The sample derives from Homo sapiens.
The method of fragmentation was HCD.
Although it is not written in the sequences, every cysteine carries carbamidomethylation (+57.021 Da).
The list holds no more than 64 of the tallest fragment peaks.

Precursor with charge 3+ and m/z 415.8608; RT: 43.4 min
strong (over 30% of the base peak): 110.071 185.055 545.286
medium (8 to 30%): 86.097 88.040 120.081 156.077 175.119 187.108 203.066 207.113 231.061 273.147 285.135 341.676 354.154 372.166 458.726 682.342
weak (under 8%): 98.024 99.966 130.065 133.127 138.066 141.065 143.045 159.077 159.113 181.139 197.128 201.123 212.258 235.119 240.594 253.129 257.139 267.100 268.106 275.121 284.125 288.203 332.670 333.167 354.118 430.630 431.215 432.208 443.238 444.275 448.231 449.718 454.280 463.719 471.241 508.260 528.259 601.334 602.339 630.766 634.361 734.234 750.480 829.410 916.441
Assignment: DDVSFHPCIR 0.99
Modified residues: only the fixed ones
Formula: C53H80N16O17S
Precursor mass error: -0.2 ppm
Source protein: AP-3 complex subunit mu-1 (AP3M1, Q9Y2T2)
Location: 229-238
Measured neutral mass: 1244.561 Da
Residues whose order the peaks leave open: none
Peak annotations:
- imm(L/I), 86.10
- a(1), 88.04
- imm(H), 110.07
- imm(F), 120.08
- int VS-CO, 159.11
- y(1), 175.12
- int VS, 187.11
- a(2), 203.07
- b(2), 231.06
- int HP, 235.12
- int FH-CO, 257.14
- y(4)++, 273.15
- int FH, 285.14
- y(2), 288.20
- y(5)++, 341.68
- int SFH-H2O, 354.15
- int SFH, 372.17
- y(3), 448.23
- y(7)-H2O++, 449.72
- y(7)++, 458.73
- y(8)++, 508.26
- y(4)-NH3, 528.26
- y(4), 545.29
- y(5), 682.34
- y(6), 829.41
- y(7), 916.44